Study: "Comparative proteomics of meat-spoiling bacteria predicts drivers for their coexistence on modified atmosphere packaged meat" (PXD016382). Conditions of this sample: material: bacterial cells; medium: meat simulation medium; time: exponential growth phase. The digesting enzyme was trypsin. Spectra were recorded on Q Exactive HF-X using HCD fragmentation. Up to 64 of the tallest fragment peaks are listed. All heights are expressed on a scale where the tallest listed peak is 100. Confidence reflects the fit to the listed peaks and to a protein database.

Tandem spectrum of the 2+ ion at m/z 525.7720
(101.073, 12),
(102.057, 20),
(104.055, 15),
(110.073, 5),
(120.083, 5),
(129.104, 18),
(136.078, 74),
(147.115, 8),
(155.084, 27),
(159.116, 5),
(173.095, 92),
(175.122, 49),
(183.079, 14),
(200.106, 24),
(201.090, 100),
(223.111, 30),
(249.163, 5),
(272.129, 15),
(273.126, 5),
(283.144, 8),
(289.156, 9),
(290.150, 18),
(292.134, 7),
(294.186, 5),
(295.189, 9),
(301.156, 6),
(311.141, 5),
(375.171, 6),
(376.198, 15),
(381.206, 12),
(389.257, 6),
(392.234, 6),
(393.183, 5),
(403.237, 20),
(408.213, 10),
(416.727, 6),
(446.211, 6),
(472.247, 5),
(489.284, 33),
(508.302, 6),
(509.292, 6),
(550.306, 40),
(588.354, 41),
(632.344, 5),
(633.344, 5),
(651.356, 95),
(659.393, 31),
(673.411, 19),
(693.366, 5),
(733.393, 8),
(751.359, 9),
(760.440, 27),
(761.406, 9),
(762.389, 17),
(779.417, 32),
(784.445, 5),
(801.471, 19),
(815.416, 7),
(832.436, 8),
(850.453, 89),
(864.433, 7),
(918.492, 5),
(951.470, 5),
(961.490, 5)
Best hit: AEAQTFIDR
Certainty: 0.99
Molecular formula: C45H71N13O16
Calculated mass: 1049.5142 Da
Error: +14.5 ppm
Intensity explained: 57%
Bond coverage: 7 of 8
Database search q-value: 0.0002
From protein: DNA polymerase I (polA, A0A1D2LXK9)
Residues: 733-741
Annotation:
- 175.122: y1
- 290.150: y2
- 403.237: y3
- 550.306: y4
- 651.356: y5
- 779.417: y6
- 850.453: y7
- 201.090: b2
- 272.129: b3
- 273.126: y2-NH3
- 633.344: y5-H2O
- 761.406: y6-H2O
- 762.389: y6-NH3
- 381.206: y6-H2O^2+
- 832.436: y7-H2O
- 416.727: y7-H2O^2+
- 961.490: y8-H2O
- 183.079: b2-H2O
- 173.095: a2
- 200.106: internal AQ
- 283.144: internal AQT-H2O
- 301.156: internal AQT
- 101.073: imm(Q)
- 102.057: imm(E)
- 120.083: imm(F)